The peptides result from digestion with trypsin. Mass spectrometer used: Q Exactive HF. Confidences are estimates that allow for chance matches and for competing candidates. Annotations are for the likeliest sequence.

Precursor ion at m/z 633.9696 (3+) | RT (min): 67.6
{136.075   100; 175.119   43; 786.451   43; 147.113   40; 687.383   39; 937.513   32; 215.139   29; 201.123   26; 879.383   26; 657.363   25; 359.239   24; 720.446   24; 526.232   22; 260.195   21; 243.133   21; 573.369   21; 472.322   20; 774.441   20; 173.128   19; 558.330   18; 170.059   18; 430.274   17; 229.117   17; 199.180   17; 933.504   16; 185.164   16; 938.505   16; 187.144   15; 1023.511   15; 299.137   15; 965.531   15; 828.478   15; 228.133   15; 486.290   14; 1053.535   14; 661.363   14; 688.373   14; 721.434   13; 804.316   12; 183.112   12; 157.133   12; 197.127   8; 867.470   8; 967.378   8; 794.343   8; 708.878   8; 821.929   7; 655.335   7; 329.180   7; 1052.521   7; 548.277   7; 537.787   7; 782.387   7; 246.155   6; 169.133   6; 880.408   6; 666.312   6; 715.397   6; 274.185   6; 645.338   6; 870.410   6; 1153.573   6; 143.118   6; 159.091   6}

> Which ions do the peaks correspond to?
175.119 = y1 +R | 274.185 = y2 +V | 430.274 = y4 +GV | 558.330 = y5 +Q | 687.383 = y6 +E | 786.451 = y7 +V | 933.504 = y8 +F | 804.316 = b8 | 967.378 = b9 +Y | 136.075 = imm(Y)

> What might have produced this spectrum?
QGDIADGM[Oxidation]YFVEQGVVR [high]
Likely co-fragmented peptide: RVYEILYHLTQPEIK (3+, m/z 634.69): 147.113 = y1 | 260.195 = y2 | 486.290 = y4 | 548.277 = b4 | 661.363 = b5 | 715.397 = y6 | 828.478 = y7 | 937.513 = b7 | 965.531 = y8